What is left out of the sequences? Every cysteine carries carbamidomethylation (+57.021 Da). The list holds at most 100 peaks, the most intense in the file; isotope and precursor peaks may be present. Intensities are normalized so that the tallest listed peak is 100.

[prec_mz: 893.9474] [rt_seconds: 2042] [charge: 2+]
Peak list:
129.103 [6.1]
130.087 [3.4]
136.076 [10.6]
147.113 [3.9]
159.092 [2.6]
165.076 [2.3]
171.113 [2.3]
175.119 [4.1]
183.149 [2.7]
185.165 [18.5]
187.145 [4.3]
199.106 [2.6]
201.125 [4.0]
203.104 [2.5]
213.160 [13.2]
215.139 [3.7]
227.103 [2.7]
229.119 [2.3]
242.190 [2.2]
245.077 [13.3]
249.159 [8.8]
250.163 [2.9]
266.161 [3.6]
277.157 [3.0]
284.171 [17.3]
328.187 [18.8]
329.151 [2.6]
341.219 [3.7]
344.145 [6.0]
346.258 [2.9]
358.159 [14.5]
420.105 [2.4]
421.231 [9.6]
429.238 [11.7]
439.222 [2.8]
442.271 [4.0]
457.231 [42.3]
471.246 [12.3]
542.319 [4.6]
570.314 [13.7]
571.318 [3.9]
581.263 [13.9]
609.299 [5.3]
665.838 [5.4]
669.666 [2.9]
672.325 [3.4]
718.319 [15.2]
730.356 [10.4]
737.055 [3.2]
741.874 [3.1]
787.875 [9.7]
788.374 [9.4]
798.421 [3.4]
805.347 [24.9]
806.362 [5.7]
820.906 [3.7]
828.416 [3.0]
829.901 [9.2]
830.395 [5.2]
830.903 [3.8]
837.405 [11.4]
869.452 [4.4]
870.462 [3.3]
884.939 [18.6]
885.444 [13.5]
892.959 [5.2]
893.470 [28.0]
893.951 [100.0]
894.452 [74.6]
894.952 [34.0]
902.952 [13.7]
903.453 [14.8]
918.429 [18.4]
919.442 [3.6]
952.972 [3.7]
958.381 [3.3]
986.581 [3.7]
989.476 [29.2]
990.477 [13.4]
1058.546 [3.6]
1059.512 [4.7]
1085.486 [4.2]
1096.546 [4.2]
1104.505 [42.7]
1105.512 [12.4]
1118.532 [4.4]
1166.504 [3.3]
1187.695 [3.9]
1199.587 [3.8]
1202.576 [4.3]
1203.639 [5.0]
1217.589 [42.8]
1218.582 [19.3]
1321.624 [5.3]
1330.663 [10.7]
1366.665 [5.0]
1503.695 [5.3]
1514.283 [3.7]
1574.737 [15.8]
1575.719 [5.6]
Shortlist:
- IVDEILDALSHCHHK, 99%
Modifications: only the fixed ones
Mass error: -1.7 ppm
Bonds covered: 14 of 14
Protein match: F-actin-uncapping protein LRRC16A (CARMIL1, Q5VZK9)
Location: 849-863
Organism: Homo sapiens
Precursor neutral mass: 1785.880 Da
Fragment annotation: precursor(2+) 893.951; precursor(2+)+i 894.452; y10 1217.589; y9 1104.505; b4 457.231; precursor(2+)+2i 894.952; y8 989.476; y6 805.347; y10+i 1218.582; b3 328.187; precursor-18(2+) 884.939; a2 185.165; y7 918.429; y2 284.171; y13 1574.737; y5 718.319; int DEI 358.159; y4 581.263; b5 570.314; precursor-18(2+)+i 885.444; y8+i 990.477; int DE 245.077; b2 213.160; y9+i 1105.512; int DEIL 471.246; a4 429.238; y14(2+) 837.405; y11 1330.663; y12(2+) 730.356; y13(2+) 787.875; y3 421.231; y13(2+)+i 788.374; y1-18 129.103; int VDE 344.145; y11(2+) 665.838; y10(2+) 609.299; b12 1366.665; a5 542.319; b8 869.452; int LS 201.125; b5+i 571.318; y1 147.113; y10-18 1199.587; b14(2+) 820.906; y2-18 266.161; y1-17 130.087; b7 798.421; b8+i 870.462; b4-18 439.222; int LD 229.119

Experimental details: The sample derives from Homo sapiens. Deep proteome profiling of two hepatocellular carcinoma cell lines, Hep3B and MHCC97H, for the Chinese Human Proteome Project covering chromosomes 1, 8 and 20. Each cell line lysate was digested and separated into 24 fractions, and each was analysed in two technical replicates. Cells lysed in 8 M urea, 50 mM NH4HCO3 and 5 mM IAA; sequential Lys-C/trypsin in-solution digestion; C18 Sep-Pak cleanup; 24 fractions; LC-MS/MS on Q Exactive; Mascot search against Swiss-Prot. Sample conditions: run type: fraction series; strain: Hep3B; material: cells; health: hepatocellular carcinoma; method: Q Exactive, data-dependent LC-MS/MS; fraction: fraction 16. MS/MS fragmentation: HCD.